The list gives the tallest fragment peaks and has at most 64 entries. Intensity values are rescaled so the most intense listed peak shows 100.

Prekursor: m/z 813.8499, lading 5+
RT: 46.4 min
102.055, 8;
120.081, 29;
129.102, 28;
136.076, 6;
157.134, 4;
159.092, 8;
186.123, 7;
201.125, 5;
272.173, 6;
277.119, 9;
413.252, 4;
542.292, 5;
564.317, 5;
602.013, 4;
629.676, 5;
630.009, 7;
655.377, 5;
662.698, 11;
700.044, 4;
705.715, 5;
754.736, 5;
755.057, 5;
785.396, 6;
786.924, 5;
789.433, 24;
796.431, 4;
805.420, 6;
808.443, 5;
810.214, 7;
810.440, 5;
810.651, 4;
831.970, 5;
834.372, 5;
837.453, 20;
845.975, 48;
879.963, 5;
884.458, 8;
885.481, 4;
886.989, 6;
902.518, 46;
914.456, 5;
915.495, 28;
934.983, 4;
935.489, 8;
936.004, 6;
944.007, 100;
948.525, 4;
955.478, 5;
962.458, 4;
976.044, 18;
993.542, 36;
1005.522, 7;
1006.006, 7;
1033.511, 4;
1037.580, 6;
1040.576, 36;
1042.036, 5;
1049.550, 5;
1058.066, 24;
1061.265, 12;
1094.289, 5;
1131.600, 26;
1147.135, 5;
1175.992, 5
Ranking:
* GKGAVEGWVAVVRPGNILFEVGGVTESQAREALRLASNK [probable]
Molecular formula: C179H294N54O54
Error: +5.2 ppm
Matched intensity: 83%
Backbone bonds with an ion: 17 of 38
From protein: Large ribosomal subunit protein uL16 (rplP, B2UMT2)
Precursor neutral mass: 4064.213 Da
Stretches of unproven order: G1-K2, G3-V5, G7-W8, V11-R13, P14-N16, E26-K39
Explained peaks:
944.01,y18(2+)
845.98,b17(2+)
902.52,b18(2+)
1040.58,b20(2+)
993.54,y19(2+)
120.08,imm F
129.10,y1-H2O
915.50,y17(2+)
1131.60,y21(2+)
789.43,b16(2+)
1058.07,y20(2+)
837.45,y15(2+)
976.04,b19(2+)
1061.27,y30(3+)
662.70,y19(3+)
277.12,int FE
935.49,y18-NH3(2+)
159.09,imm W
102.06,imm E
884.46,b9
186.12,b2
630.01,y18(3+) 13C
886.99,y16(2+)
785.40,b8
1037.58,y29(3+)
655.38,b13(2+)
564.32,b17(3+)
810.44,precursor-NH3(5+)
1049.55,y20-NH3(2+)
754.74,y21(3+)
1147.14,b23(2+)
201.13,int VT
629.68,y18(3+)
705.72,y20(3+)
786.92,y14(2+)
542.29,b6
1094.29,y31(3+)
413.25,b5
602.01,b18(3+)

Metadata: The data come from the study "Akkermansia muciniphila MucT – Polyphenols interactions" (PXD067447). The origin of the sample is Akkermansia muciniphila ATCC BAA-835. Experimental condition: strain: MucT (ATCC BAA-835); material: cells; medium: basal medium; treatment: vehicle control; time: 21 h. Peptides were generated by digestion with trypsin. Instrument and fragmentation method: Orbitrap Exploris 480, HCD.